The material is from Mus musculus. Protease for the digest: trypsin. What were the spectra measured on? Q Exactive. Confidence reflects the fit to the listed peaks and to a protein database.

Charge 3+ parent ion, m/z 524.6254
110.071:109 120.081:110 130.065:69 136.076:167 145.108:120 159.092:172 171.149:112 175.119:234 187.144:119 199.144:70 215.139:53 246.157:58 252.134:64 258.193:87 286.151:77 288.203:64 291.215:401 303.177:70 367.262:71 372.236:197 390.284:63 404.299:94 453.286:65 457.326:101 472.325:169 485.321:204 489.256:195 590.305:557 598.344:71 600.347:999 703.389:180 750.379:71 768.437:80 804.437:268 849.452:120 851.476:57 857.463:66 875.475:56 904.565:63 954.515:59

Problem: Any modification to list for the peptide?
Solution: Yes. On the peptide: an iTRAQ 4-plex tag on the N-terminus.

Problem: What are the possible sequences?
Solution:
1. (+144.10)-LNIDPATITWQR (firm)

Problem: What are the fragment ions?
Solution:
145.108 → whole tag
159.092 → imm(W)
175.119 → y(1)
187.144 → internal TI-CO
215.139 → internal TI
258.193 → b(1)
286.151 → y(2)-NH3
303.177 → y(2)
372.236 → b(2)
457.326 → a(3)
485.321 → b(3)
489.256 → y(3)
590.305 → y(4)
600.347 → b(4)
703.389 → y(5)
768.437 → b(6)
804.437 → y(6)
851.476 → b(7)-H2O
857.463 → y(7)-H2O
875.475 → y(7)
954.515 → y(8)-H2O

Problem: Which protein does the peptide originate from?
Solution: Monofunctional C1-tetrahydrofolate synthase, mitochondrial (Mthfd1l, Q3V3R1), residues 563 to 574.

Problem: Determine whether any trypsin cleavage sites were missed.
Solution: None present.

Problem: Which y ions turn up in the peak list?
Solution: y1, y2, y3, y4, y5, y6 and y7.

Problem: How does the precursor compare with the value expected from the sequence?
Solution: The theoretical m/z is 524.6269, which gives an error of -2.9 ppm.